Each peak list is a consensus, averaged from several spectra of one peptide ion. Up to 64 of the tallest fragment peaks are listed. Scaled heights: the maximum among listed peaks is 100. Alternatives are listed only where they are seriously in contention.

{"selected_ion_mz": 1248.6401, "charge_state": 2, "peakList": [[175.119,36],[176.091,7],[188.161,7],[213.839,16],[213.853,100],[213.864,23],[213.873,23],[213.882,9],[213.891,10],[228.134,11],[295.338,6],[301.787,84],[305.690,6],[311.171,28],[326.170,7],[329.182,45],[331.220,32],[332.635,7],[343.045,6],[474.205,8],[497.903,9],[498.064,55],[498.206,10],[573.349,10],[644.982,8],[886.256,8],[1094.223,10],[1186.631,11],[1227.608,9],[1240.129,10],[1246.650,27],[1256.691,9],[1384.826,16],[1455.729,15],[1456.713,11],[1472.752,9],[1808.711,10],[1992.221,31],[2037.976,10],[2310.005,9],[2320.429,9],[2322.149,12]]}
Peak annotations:
175.119,y1 +R
331.220,y2 +R
573.349,y4 +LE
1246.650,y10
1472.752,y12 +PE
228.134,b2 +IN
329.182,b3 +T
2322.149,b20
1455.729,y12-NH3
2037.976,y17-NH3
311.171,b3-H2O
1240.129,precursor-NH3 2+
326.170,internal PVE
1456.713,y12-NH3 13C
Ranking:
  INTIPVEEQPEYPGNLELERR: 0.90
Modified residues: none
Monoisotopic mass: 2495.2656 Da
Bond coverage: 7 of 20
Protein match: Pyruvate dehydrogenase E1 component (aceE, P0AFG8)
Location: 61-81
Stretches of unproven order: I1-N2, I4-Q9, P10-E11, Y12-E17, L18-E19

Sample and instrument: Source organism: Escherichia coli. Precursor fragmentation: HCD.